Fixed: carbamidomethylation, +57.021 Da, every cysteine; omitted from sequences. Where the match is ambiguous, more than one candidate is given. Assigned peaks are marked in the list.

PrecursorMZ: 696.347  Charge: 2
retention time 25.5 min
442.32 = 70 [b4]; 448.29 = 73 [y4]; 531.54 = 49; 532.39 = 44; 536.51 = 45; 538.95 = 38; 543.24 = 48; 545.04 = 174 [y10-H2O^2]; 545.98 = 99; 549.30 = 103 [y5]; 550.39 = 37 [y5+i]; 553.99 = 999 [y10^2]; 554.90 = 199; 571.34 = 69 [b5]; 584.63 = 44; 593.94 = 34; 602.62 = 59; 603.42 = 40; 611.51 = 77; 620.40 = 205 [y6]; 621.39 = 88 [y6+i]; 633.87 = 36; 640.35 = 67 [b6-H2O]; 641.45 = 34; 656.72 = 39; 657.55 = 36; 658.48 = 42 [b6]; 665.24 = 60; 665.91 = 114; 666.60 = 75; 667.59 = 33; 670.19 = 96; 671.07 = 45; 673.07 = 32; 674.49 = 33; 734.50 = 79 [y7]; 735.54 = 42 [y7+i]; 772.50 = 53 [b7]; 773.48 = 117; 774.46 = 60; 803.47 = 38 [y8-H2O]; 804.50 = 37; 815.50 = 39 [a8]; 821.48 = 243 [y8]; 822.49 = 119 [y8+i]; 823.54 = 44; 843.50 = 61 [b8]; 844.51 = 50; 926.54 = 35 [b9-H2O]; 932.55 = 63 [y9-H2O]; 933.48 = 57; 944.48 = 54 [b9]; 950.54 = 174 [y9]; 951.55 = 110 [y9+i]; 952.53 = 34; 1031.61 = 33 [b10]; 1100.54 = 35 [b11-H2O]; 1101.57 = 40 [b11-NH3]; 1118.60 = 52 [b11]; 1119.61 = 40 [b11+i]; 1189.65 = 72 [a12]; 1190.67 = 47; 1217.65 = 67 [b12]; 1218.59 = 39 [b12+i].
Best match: GLDRESNATSSVR, probability 99%
Modified residues: none; Monoisotopic mass: 1390.6801 Da; Share of listed intensity explained: 65%; Backbone bonds with an ion: 10 of 12; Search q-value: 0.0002; Protein match: hexokinase (HK3, A0A8V0Y5M6); Protein positions: 635-647; Order taken from the database: G1-D3

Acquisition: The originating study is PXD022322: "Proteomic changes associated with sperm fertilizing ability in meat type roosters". Sample source (organism): Gallus gallus. Recorded for this sample: material: spermatozoa. Proteolysis was carried out with trypsin. Spectrometer: LTQ Orbitrap Velos. MS2 resolution: low (0.5 m/z tolerance).